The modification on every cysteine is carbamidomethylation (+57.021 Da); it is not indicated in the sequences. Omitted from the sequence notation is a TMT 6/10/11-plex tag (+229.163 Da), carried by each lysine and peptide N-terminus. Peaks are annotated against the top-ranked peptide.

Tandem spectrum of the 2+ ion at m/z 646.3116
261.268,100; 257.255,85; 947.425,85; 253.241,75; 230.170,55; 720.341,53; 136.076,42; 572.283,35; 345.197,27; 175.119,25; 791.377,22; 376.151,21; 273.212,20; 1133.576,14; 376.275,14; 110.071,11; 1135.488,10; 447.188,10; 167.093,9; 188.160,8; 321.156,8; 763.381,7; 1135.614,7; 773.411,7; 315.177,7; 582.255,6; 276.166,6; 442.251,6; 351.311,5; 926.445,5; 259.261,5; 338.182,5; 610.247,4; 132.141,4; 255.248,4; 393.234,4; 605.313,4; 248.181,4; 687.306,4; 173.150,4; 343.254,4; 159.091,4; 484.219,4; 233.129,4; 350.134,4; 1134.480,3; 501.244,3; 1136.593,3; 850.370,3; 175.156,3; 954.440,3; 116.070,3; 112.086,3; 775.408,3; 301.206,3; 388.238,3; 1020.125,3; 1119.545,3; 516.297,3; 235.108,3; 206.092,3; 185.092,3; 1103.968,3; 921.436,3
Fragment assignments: [(112.086, "immonium R-17"), (136.076, "immonium Y"), (175.119, "y1"), (230.170, "whole tag"), (321.156, "y2-17"), (338.182, "y2"), (345.197, "b1"), (350.134, "internal YDA"), (376.151, "internal PYD"), (442.251, "b2"), (447.188, "internal PYDA"), (484.219, "y3-17"), (501.244, "y3"), (572.283, "y4"), (605.313, "b3"), (610.247, "internal PYDAY"), (687.306, "y5"), (720.341, "b4"), (763.381, "a5"), (791.377, "b5"), (850.370, "y6"), (926.445, "a6"), (947.425, "y7"), (954.440, "b6")]
Ranked matches:
- DPYDAYYR | firm
Chemical formula: C57[13C]4H83N12[15N]O18 | Calculated monoisotopic mass: 1290.6084 Da | Error: +0.2 ppm | Matched intensity: 49% | Backbone bonds with an ion: 7 of 7 | Species: Mytilus galloprovincialis

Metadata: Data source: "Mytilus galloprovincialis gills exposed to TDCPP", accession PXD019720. Organism(s): Mytilus galloprovincialis. Experimental condition: run type: fraction series; material: gills; mixed conditions: control, solvent control (acetone) and TDCPP 10 µg/L at 7 and 28 days; extract: high pH reversed-phase peptide fraction; fraction: fraction 5. The peptides result from digestion with trypsin. Data acquired on LTQ Orbitrap Elite.